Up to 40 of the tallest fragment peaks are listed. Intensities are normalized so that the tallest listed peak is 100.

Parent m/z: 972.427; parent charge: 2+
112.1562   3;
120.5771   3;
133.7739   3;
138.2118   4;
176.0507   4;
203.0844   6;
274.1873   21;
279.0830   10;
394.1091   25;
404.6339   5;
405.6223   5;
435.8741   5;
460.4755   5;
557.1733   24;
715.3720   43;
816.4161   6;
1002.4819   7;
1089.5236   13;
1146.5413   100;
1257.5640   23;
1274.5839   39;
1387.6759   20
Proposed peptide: MM(ox)DYLQGSGETPQTDVR
How sure: 0.65
Alternative assignments: M(ox)MDYLQGSGETPQTDVR (confidence 0.35)
The peaks do not settle the modification site.
Protein: Neutral alpha-glucosidase AB (GANAB, Q14697)
Location: 338-354
Taxon: Homo sapiens
Neutral mass: 1942.839 Da
Fragment annotation, taking the likeliest candidate: 274.19: y2 | 715.37: y6 | 816.42: y7 | 1002.48: y9 | 1089.52: y10 | 1146.54: y11 | 1274.58: y12 | 1387.68: y13 | 279.08: b2 | 394.11: b3 | 557.17: b4 | 1257.56: y12-NH3

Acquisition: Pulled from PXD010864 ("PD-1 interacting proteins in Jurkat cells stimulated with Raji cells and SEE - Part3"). The specimen is from Homo sapiens. Recorded for this sample: strain: Jurkat T cells with Raji B cells; material: cell lysate; extract: Strep-Tactin affinity purification of PD-1 complexes. The enzyme used for digestion was trypsin. These spectra were measured on Orbitrap Fusion Lumos. Fragment peaks have been charge-reduced to 1+ wherever their charge could be determined.